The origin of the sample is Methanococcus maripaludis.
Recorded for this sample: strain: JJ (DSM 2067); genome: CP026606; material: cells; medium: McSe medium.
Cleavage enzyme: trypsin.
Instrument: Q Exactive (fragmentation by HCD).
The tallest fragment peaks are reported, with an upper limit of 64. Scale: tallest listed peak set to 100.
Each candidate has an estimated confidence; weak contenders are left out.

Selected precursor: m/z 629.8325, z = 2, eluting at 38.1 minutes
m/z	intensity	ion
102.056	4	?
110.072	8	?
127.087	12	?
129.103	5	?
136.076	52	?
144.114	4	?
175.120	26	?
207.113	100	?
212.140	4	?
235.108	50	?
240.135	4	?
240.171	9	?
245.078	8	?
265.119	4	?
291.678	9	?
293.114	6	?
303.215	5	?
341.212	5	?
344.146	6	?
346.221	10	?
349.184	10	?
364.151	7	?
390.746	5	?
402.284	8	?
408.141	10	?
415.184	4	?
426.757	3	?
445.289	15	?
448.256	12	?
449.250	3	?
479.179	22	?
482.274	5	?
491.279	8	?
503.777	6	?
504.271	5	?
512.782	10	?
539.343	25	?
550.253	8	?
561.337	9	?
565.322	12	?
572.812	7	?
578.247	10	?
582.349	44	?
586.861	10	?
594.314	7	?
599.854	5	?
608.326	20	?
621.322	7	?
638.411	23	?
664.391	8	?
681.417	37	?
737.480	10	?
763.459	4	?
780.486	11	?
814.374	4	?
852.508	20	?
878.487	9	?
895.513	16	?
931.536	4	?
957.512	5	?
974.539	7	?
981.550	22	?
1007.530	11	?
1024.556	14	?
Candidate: none found